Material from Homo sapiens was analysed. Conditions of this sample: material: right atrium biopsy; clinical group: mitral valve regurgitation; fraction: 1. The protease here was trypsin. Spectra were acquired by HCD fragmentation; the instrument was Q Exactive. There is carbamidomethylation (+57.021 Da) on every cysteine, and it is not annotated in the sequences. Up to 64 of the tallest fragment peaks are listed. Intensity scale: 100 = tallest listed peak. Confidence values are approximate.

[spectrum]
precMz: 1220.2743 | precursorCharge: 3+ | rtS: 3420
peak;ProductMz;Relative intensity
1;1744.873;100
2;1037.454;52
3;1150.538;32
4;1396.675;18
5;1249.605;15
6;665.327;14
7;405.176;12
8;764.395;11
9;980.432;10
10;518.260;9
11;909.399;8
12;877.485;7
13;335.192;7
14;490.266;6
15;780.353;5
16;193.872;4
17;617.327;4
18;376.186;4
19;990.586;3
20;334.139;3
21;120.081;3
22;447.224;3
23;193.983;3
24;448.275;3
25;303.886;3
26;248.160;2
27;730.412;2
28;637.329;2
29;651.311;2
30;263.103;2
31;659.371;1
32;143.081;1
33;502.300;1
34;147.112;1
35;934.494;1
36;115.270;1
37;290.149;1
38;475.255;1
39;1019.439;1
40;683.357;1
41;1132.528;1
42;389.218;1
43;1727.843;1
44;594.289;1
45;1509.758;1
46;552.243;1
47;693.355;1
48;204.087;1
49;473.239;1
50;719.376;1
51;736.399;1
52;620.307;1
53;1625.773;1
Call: AAVEQLTEEQKNEFKAAFDIFVLGAEDGCISTK
ID confidence: probable
Modified residues: only the fixed ones
Calculated monoisotopic mass: 3657.7872 Da
Mass error: +3.8 ppm
Matched intensity: 54%
Bond coverage: 14 of 32
From protein: Troponin C, slow skeletal and cardiac muscles (TNNC1, P63316)
Protein positions: 7-39
Organism: Homo sapiens
Peak annotations: 147.11 y1 +K, 248.16 y2 +T, 335.19 y3 +S, 448.28 y4 +I, 665.33 y6 +GC, 780.35 y7 +D, 909.40 y8 +E, 980.43 y9 +A, 1037.45 y10 +G, 1150.54 y11 +L, 1249.61 y12 +V, 1396.68 y13 +F, 1509.76 y14 +I, 143.08 b2 +AA, 1019.44 y10-18, 1132.53 y11-18, 1727.84 b15-18, 263.10 internal-FD, 290.15 internal-AAF, 334.14 internal-AFD, 376.19 internal-FDI, 405.18 internal-AAFD, 447.22 internal-AFDI, 475.26 internal-DIFV, 120.08 imm. F